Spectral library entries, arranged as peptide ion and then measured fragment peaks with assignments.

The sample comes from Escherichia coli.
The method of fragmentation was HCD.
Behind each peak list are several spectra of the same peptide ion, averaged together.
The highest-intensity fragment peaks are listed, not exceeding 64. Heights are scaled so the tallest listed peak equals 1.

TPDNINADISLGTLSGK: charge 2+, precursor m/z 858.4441
1175.627 [1.00] y12
428.177 [0.86] b4
291.166 [0.75] y3
762.435 [0.72] y8
562.318 [0.62] y6
129.102 [0.60] y1-H2O
327.129 [0.53] internal-PDN
171.113 [0.51] a2
990.544 [0.48] y10
1061.581 [0.48] y11
204.134 [0.46] y2
136.076 [0.45]
120.081 [0.43]
541.259 [0.39] b5
513.268 [0.37] a5
675.404 [0.36] y7
147.113 [0.36] y1
875.523 [0.34] y9
213.087 [0.34] internal-PD
199.108 [0.34] b2
314.134 [0.33] b3
411.148 [0.33] b4-NH3
404.251 [0.31] y4
230.077 [0.26] internal-DN
412.219 [0.23]
296.122 [0.22] b3-H2O
187.144 [0.20]
523.251 [0.20] b5-H2O
187.071 [0.20] internal-AD
186.124 [0.20] y2-H2O
159.091 [0.19]
130.086 [0.19] y1-NH3
1288.699 [0.19] y13
280.165 [0.17]
440.215 [0.17] internal-PDNI
496.240 [0.17]
524.237 [0.17] b5-NH3
1517.757 [0.17]
506.226 [0.17]
187.107 [0.17] y2-NH3
298.176 [0.16]
505.302 [0.16] y5
383.155 [0.15]
181.096 [0.15] b2-H2O
185.129 [0.13]
197.129 [0.11]
173.128 [0.09]
Probability: 0.99

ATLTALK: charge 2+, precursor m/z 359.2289
86.097 [1.00] imm. L/I
70.066 [0.99]
175.120 [0.81]
145.098 [0.54] a2
147.113 [0.47] y1
129.103 [0.44] y1-H2O
545.367 [0.42] y5
432.283 [0.41] y4
173.093 [0.39] b2
84.082 [0.34] imm. K-NH3
100.076 [0.33]
72.082 [0.26]
268.166 [0.25] b3-H2O
74.061 [0.25] imm. T
260.198 [0.24] y2
130.087 [0.22] y1-NH3
187.145 [0.20]
197.129 [0.19]
120.081 [0.19]
169.134 [0.19]
101.072 [0.18]
157.134 [0.18]
331.235 [0.17] y3
127.087 [0.16]
185.129 [0.16]
391.237 [0.14]
341.019 [0.13]
646.415 [0.13] y6
324.204 [0.12]
158.093 [0.11]
217.137 [0.10]
110.072 [0.10]
342.215 [0.09]
129.067 [0.09]
83.061 [0.09]
110.061 [0.09]
84.045 [0.09]
136.076 [0.08]
502.268 [0.07]
155.082 [0.07] b2-H2O
487.327 [0.07]
588.375 [0.07]
245.130 [0.06]
317.220 [0.06]
326.172 [0.06]
619.351 [0.06]
527.357 [0.06] y5-H2O
173.129 [0.06]
201.124 [0.06]
369.215 [0.05] b4-H2O
344.978 [0.05]
73.048 [0.05]
116.071 [0.05]
242.187 [0.05] y2-H2O
104.053 [0.05]
185.165 [0.05]
271.178 [0.05]
371.267 [0.05]
56.050 [0.04]
342.998 [0.04]
244.167 [0.04]
91.058 [0.04]
115.087 [0.04]
294.182 [0.04]
Probability: 0.99

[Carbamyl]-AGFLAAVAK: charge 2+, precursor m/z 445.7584
120.081 [1.00] imm. F
572.376 [0.52] y6
459.292 [0.52] y5
359.028 [0.38]
218.150 [0.28] y2
776.465 [0.26] y8
115.051 [0.24] b1
388.255 [0.16] y4
172.072 [0.15] b2
317.218 [0.14] y3
256.165 [0.14] internal-LAA
319.140 [0.12] b3
147.113 [0.12] y1
291.145 [0.12] a3
233.165 [0.11] internal-FL-CO
242.150 [0.11] internal-AAV
177.102 [0.11] internal-GF-CO
129.102 [0.10] y1-H2O
460.255 [0.10]
719.444 [0.09] y7
276.134 [0.08]
167.056 [0.07]
129.066 [0.07]
313.187 [0.07] internal-AAVA
341.018 [0.06]
327.239 [0.06]
389.218 [0.06] internal-GFLA
355.234 [0.05] internal-LAAV
185.129 [0.05] internal-LA
318.181 [0.05] internal-GFL
149.045 [0.05]
130.087 [0.05] y1-NH3
200.139 [0.05] y2-H2O
432.260 [0.04]
559.323 [0.04]
261.159 [0.04] internal-FL
248.139 [0.04]
175.119 [0.04]
205.097 [0.04] internal-GF
302.572 [0.03]
432.224 [0.03] b4
171.113 [0.03] internal-AV
225.043 [0.03]
327.203 [0.03]
143.118 [0.03] internal-AV-CO
197.129 [0.03]
403.233 [0.03] internal-FLAA
101.071 [0.02]
426.270 [0.02]
531.329 [0.02]
332.196 [0.02] internal-FLA
342.997 [0.02]
361.223 [0.02]
415.234 [0.02]
347.171 [0.02]
201.124 [0.02] y2-NH3
531.291 [0.02]
360.226 [0.02] y7^2+
231.113 [0.02]
398.276 [0.02]
157.134 [0.02] internal-LA-CO
211.144 [0.02]
136.076 [0.02]
514.302 [0.02]
Probability: 0.99

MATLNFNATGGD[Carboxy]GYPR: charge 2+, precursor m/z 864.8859
1051.442 [1.00] y10
1312.554 [0.94] y12
1198.511 [0.77] y11
304.132 [0.64] b3
492.256 [0.60] y4
822.373 [0.59]
272.171 [0.49] y2
286.121 [0.48] b3-H2O
937.400 [0.42] y9
203.085 [0.38] b2
721.326 [0.37]
187.144 [0.23] internal-TL-CO
129.102 [0.22]
175.090 [0.22] a2
1295.529 [0.20] y12-NH3
1425.636 [0.19] y13
514.232 [0.17] b5-NH3
1012.503 [0.16]
110.072 [0.16]
104.053 [0.16] imm. M
399.206 [0.16] b4-H2O
215.139 [0.15] internal-TL
175.118 [0.15] y1
1034.415 [0.13] y10-NH3
329.182 [0.13] internal-TLN
371.211 [0.12]
468.227 [0.12]
228.134 [0.11] internal-LN
664.295 [0.10]
120.081 [0.10] imm. F
234.123 [0.09]
605.266 [0.09]
174.160 [0.09]
1526.687 [0.08] y14
389.221 [0.08]
486.236 [0.07]
1137.590 [0.07]
856.910 [0.07]
400.220 [0.07] internal-ATLN
856.394 [0.07]
496.220 [0.06]
255.145 [0.06] y2-NH3
147.113 [0.06]
861.445 [0.06]
531.260 [0.06] b5
678.329 [0.06] b6
268.166 [0.06]
173.092 [0.06] internal-AT
1181.490 [0.06] y11-NH3
1323.527 [0.06]
718.355 [0.06]
1033.433 [0.06] y10-H2O
919.389 [0.06] y9-H2O
513.246 [0.06] b5-H2O
607.284 [0.06]
435.233 [0.05] y3
136.076 [0.05] imm. Y
1314.543 [0.05]
748.359 [0.05]
130.068 [0.05]
197.128 [0.05] internal-TL-H2O
276.137 [0.05] a3
185.165 [0.05]
1408.602 [0.05] y13-NH3
Probability: 0.99

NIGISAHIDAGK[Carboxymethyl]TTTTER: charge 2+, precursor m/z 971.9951
1136.553 [1.00]
907.437 [0.89]
962.990 [0.84] p-H2O^2+
1249.636 [0.62]
857.938 [0.58]
1386.699 [0.55]
1021.526 [0.54]
616.403 [0.53]
1544.763 [0.50]
228.134 [0.48] b2
772.886 [0.48]
285.155 [0.47] b3
693.368 [0.42] b7
258.108 [0.41]
694.358 [0.41]
693.852 [0.41]
950.492 [0.38]
962.494 [0.34]
843.440 [0.32]
200.139 [0.31] a2
806.452 [0.29] b8
954.494 [0.28]
175.119 [0.27] y1
949.489 [0.24]
1457.726 [0.24]
921.476 [0.23] b9
357.176 [0.20] internal-IDAG
708.351 [0.19] y6
665.372 [0.18] a7
555.361 [0.18]
367.197 [0.18]
204.134 [0.17]
914.481 [0.17]
919.470 [0.16]
953.986 [0.16]
230.113 [0.16]
232.140 [0.15]
729.373 [0.15]
906.434 [0.15]
948.985 [0.13]
480.282 [0.13]
1714.864 [0.13]
992.516 [0.12] b10
425.213 [0.12]
829.426 [0.12]
842.433 [0.12]
1308.693 [0.10]
595.305 [0.10]
398.240 [0.09] b4
1585.795 [0.09]
607.304 [0.09] y5
946.477 [0.09]
1085.684 [0.08]
893.472 [0.08] a9
1084.679 [0.08]
778.466 [0.08] a8
602.277 [0.08]
676.346 [0.08] b7-NH3
793.404 [0.08]
405.210 [0.08] y3
296.135 [0.08] internal-SAH
940.983 [0.07]
556.304 [0.07] b6
889.428 [0.07]
Probability: 0.99

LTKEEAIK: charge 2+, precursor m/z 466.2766
72.082 [1.00]
86.097 [0.79] imm. L/I
129.102 [0.64] y1-H2O
171.149 [0.42]
147.113 [0.35] y1
84.081 [0.28] imm. K-NH3
669.332 [0.28]
717.414 [0.27] y6
409.735 [0.25] y7^2+
187.144 [0.25] a2
110.072 [0.25]
175.119 [0.23]
130.087 [0.20] y1-NH3
70.066 [0.20]
136.076 [0.19]
818.463 [0.18] y7
173.129 [0.18]
733.333 [0.17]
589.319 [0.17] y5
656.349 [0.15]
199.144 [0.13]
359.211 [0.13] y6^2+
730.293 [0.12]
215.139 [0.12] b2
84.045 [0.12] imm. E-H2O
250.119 [0.11]
272.172 [0.11]
672.355 [0.10] b6
419.208 [0.10]
226.119 [0.09]
201.124 [0.09]
74.061 [0.08] imm. T
571.311 [0.08] y5-H2O
101.072 [0.08]
831.344 [0.08]
142.123 [0.07]
350.698 [0.07] y6-NH3^2+
102.056 [0.07] imm. E
618.305 [0.07]
554.307 [0.07]
230.150 [0.06]
517.281 [0.06]
251.169 [0.06]
489.283 [0.05]
355.209 [0.05]
314.171 [0.05] internal-EAI
169.134 [0.05]
363.025 [0.05]
88.040 [0.05]
457.273 [0.05] p-H2O^2+
460.279 [0.05] y4
127.087 [0.05]
560.281 [0.04]
528.288 [0.04]
120.081 [0.04]
329.195 [0.04]
458.228 [0.04] internal-KEEA
152.107 [0.04]
768.397 [0.04]
330.132 [0.04] internal-EEA
527.265 [0.04]
331.235 [0.04] y3
183.114 [0.04]
128.107 [0.03]
Probability: 0.99